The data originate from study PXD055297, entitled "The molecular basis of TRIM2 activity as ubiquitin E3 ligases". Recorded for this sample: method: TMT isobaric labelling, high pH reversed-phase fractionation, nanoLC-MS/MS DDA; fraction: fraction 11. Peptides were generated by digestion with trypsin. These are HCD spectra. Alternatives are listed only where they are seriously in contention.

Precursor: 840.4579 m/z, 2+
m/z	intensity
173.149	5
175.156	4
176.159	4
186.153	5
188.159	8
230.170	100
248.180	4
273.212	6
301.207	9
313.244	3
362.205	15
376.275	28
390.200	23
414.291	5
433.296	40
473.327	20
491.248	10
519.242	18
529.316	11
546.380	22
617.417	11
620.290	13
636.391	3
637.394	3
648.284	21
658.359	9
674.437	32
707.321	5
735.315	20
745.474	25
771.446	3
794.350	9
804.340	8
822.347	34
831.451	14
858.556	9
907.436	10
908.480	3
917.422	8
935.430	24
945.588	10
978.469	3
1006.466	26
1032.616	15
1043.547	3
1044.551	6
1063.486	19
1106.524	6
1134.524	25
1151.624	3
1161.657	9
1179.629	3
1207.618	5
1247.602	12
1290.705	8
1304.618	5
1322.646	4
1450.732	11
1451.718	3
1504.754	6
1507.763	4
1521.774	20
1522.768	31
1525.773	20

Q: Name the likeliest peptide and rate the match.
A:
#1 [TMT6plex]-C[Carbamidomethyl]EESSLAGALGK[TMT6plex] (0.99)

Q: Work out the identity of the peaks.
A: cleaved tag at 230.17 | a1 at 362.21 | y1 at 376.28 | b1 at 390.20 | y2 at 433.30 | a2 at 491.25 | b2 at 519.24 | y3 at 546.38 | y4 at 617.42 | a3 at 620.29 | b3 at 648.28 | y5 at 674.44 | a4 at 707.32 | b4 at 735.32 | y6 at 745.47 | a5 at 794.35 | b5-H2O at 804.34 | b5 at 822.35 | precursor-H2O^2+ at 831.45 | y7 at 858.56 | a6 at 907.44 | b6-H2O at 917.42 | b6 at 935.43 | y8 at 945.59 | a7 at 978.47 | b7 at 1006.47 | y9 at 1032.62 | b8 at 1063.49 | a9 at 1106.52 | b9 at 1134.52 | y10 at 1161.66 | b10 at 1247.60 | y11 at 1290.71 | b11 at 1304.62

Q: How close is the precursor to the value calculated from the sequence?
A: Taking 840.4556 as the calculated m/z, the error equals +2.8 ppm.